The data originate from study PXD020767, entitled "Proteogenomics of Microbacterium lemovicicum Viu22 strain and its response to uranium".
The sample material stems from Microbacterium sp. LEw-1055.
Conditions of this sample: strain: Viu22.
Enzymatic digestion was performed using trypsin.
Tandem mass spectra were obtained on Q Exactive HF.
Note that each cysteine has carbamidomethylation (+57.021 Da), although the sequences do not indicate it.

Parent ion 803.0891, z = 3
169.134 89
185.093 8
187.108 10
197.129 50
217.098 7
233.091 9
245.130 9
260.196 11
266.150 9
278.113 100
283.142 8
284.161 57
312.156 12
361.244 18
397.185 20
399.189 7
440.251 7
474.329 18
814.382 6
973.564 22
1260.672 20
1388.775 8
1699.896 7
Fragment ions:
mz,ion
260.196,y2
266.150,internal PVS-18
278.113,b3
284.161,internal PVS
312.156,internal PVD
361.244,y3
399.189,internal SPVD
440.251,internal PVDK
474.329,y4
973.564,y8
1260.672,y11
1388.775,y12
First choice: GGYFPVSPVDKTADLRDDITLK
Confidence: probable, 90%
PTMs: none | Monoisotopic mass: 2406.2431 Da | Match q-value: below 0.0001 | Measured neutral mass: 2406.245 Da | Order not shown by the fragments: G1-Y3, F4-D10, T12-D14, L15-D18, L21-K22